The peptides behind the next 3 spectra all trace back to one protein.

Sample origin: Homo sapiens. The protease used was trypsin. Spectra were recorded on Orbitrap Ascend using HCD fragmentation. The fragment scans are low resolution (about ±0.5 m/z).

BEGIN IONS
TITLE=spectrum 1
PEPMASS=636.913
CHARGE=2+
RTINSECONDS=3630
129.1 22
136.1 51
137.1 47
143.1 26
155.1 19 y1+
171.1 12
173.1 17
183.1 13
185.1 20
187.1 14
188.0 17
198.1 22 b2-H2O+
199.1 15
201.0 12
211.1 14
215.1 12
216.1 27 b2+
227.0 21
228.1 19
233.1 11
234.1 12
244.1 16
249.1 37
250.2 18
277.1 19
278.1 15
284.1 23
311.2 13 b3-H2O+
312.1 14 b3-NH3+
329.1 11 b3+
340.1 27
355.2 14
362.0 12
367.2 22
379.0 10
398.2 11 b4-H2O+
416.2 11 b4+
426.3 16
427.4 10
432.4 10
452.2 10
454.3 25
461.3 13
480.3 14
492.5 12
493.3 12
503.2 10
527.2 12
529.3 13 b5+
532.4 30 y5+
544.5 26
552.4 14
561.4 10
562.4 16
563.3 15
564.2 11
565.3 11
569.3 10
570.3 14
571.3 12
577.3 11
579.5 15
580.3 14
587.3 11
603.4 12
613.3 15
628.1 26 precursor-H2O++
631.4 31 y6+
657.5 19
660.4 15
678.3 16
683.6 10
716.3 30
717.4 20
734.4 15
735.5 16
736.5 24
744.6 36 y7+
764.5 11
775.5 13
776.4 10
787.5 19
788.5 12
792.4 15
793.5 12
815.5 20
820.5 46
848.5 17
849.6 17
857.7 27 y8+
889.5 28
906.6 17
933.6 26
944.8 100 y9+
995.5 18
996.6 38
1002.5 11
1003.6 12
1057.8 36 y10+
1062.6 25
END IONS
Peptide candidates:
1) NTISLLVAGLK(+8.01)K(+8.01), 0.99

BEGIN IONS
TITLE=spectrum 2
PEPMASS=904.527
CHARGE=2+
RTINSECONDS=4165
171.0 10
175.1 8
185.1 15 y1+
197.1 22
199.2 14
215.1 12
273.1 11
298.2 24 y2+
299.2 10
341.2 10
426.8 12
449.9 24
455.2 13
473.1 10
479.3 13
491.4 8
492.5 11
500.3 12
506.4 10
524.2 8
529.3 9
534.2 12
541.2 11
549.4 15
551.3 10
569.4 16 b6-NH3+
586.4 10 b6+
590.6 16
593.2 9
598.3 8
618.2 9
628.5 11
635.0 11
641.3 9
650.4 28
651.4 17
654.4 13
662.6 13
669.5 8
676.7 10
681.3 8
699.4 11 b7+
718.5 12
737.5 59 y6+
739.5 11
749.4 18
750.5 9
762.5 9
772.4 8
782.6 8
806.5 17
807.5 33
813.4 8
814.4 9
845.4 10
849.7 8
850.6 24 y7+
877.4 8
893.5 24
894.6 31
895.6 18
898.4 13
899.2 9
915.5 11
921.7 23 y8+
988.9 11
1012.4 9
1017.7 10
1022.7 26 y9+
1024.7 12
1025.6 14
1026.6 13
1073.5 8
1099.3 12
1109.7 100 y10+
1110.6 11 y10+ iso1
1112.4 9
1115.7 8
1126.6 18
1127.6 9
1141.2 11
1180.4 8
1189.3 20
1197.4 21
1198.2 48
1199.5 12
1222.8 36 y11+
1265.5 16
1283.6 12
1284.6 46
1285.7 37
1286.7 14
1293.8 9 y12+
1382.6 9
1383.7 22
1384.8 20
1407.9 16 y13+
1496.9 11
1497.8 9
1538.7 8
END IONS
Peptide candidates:
1) LSLSNAISTALPLTQLR(+10.01), 0.99

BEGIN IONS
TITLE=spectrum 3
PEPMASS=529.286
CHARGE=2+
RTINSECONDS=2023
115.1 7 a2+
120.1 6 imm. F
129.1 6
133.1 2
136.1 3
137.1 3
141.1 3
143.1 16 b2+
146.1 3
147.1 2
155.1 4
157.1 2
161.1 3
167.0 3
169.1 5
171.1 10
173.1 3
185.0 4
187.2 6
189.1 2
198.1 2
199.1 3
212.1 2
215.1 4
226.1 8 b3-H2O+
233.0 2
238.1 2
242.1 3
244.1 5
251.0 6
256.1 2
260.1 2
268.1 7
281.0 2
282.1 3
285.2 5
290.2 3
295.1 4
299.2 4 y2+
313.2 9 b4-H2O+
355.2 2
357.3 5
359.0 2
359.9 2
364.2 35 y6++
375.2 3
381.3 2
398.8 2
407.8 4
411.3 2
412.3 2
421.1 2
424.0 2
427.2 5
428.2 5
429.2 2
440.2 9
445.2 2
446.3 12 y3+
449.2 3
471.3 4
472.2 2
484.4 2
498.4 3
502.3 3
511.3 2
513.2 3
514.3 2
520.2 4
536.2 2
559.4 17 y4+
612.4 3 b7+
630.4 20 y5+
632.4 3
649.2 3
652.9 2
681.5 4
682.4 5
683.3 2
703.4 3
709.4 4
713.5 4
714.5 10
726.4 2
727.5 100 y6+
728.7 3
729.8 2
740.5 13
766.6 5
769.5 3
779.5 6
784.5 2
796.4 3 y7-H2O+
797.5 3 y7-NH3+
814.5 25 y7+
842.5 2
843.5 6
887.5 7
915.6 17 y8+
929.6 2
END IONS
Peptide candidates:
1) AATSPALFNR(+10.01), 0.99

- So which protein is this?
  Cytoplasmic dynein 1 heavy chain 1 (DYNC1H1, Q14204).